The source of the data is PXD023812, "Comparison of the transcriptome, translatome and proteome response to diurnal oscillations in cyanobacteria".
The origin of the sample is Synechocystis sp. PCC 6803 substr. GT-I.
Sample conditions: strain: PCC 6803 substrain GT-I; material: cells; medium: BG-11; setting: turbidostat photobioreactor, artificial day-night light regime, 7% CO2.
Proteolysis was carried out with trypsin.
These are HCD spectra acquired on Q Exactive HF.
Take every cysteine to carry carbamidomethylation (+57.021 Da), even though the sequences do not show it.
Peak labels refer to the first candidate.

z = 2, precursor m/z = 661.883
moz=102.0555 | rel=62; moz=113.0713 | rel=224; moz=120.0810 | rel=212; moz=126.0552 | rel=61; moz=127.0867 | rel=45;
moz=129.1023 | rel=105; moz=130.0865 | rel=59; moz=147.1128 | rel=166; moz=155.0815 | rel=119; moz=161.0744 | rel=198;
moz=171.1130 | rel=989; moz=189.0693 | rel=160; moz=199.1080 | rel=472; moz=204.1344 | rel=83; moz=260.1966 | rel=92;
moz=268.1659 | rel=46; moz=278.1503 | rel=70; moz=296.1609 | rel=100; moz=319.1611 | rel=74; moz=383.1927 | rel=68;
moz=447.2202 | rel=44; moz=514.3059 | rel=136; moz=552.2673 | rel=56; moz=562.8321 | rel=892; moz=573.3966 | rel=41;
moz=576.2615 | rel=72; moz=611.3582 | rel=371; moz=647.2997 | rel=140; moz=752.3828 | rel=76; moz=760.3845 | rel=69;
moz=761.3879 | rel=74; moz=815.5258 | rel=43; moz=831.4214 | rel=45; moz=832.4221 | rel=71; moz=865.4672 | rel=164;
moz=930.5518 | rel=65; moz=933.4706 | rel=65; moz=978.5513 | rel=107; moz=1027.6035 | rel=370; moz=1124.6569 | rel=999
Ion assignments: 147.1128 [y1], 260.1966 [y2], 573.3966 [y5], 815.5258 [y7], 930.5518 [y8], 1027.6035 [y9], 514.3059 [y9++], 1124.6569 [y10], 562.8321 [y10++], 611.3582 [y11++], 199.1080 [b2], 296.1609 [b3], 129.1023 [y1-H2O], 130.0865 [y1-NH3], 278.1503 [b3-H2O], 171.1130 [a2], 268.1659 [a3], 552.2673 [int(PPDLE)], 102.0555 [imm. E]
ID: TPPPDLESLLLK (0.99)
Mods: none; Elemental formula: C61H103N13O19; Calculated mass: 1321.7493 Da; Explained intensity: 70%; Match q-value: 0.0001; Source protein: Putative ATP-dependent Clp protease proteolytic subunit-like (clpR, P74466); Protein positions: 18-29; Stretches of unproven order: L6-E7, S8-L10